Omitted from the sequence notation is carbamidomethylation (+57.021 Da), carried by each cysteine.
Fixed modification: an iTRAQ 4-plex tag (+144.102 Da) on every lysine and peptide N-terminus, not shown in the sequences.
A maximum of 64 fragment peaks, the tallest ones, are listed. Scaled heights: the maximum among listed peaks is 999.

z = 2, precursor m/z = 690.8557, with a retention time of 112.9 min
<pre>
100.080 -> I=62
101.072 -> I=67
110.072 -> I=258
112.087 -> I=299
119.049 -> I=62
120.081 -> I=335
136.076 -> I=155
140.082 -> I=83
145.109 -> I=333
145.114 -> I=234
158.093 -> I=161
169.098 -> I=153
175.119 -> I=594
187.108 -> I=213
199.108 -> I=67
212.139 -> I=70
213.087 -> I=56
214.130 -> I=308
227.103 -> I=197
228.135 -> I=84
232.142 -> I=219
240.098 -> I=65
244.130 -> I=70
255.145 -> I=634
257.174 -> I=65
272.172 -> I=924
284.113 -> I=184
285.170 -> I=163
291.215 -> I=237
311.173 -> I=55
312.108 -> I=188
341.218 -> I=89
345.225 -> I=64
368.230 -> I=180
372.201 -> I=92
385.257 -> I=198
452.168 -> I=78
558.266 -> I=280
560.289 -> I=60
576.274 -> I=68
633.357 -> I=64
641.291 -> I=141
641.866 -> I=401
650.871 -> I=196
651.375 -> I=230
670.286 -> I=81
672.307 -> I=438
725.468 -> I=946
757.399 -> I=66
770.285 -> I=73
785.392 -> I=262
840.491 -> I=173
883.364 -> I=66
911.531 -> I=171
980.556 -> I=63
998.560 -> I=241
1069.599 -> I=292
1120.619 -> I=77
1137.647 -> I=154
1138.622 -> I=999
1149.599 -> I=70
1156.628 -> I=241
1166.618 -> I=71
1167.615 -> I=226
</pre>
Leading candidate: S(ph)ASADNLILPR
Assignment confidence: 99%
Lower-ranked matches: none
Molecular formula: C53[13C]3H98N16[15N]O21P | Error: +2.7 ppm | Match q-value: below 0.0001 | Protein match: Cyclin-Y (Ccny, Q8BGU5) | Organism: Mus musculus | Order not shown by the fragments: none
Explained peaks: imm R-17 (112.087); tag ion (145.109); y1-17 (158.093); y1 (175.119); int(NL) (228.135); y2-17 (255.145); y2 (272.172); a1 (284.113); b2-98 (285.170); b1 (312.108); int(NLI) (341.218); y3-17 (368.230); b3-98 (372.201); y3 (385.257); b3-18 (452.168); b5-98 (558.266); p-98(2+) (641.866); b6-98 (672.307); y6 (725.468); b6 (770.285); b7-98 (785.392); y7 (840.491); b7 (883.364); y8 (911.531); y9-18 (980.556); y9 (998.560); y10 (1069.599)

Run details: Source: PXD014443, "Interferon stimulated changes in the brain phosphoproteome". Species sampled: Mus musculus. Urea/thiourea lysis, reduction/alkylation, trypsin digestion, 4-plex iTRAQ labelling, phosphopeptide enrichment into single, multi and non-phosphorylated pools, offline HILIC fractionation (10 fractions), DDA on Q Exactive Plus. The sample: material: primary astrocytes; extract: singly phosphorylated peptides; fraction: 2. Proteolytic enzyme: trypsin.